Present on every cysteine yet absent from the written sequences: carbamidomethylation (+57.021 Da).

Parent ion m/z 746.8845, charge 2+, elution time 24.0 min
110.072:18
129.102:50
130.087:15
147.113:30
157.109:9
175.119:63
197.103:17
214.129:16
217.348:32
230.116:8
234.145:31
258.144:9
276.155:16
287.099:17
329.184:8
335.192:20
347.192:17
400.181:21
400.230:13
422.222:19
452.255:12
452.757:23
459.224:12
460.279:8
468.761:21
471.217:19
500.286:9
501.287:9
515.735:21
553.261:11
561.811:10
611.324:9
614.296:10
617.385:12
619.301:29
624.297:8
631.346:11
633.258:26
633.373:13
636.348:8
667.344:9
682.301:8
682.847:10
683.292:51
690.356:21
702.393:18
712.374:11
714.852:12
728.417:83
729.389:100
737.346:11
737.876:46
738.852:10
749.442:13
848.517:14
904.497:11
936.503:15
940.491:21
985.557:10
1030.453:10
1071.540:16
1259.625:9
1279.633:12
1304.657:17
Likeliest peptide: GRPCKIVEMSTSK [very high]
Modified residues: only the fixed ones | Elemental formula: C61H109N19O20S2 | Monoisotopic mass: 1491.7538 Da | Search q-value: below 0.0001 | Precursor neutral mass: 1491.754 Da | Residues whose order the peaks leave open: G1-R2, P3-C4, K5-V7
Peaks accounted for: 129.102 y1-H2O; 130.087 y1-NH3; 147.113 y1; 197.103 b2-NH3; 214.129 b2; 234.145 y2; 335.192 y3; 422.222 y4; 471.217 b4; 501.287 int CKIV; 553.261 y5; 682.301 y6; 737.876 parent-H2O(2+); 940.491 b8; 1071.540 b9; 1259.625 b11; 1279.633 y11

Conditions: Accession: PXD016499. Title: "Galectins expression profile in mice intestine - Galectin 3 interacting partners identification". Taxon: Mus musculus. The sample: strain: C57BL/6; material: jejunum enterocytes. The proteins were cleaved with trypsin. Fragmentation technique: HCD.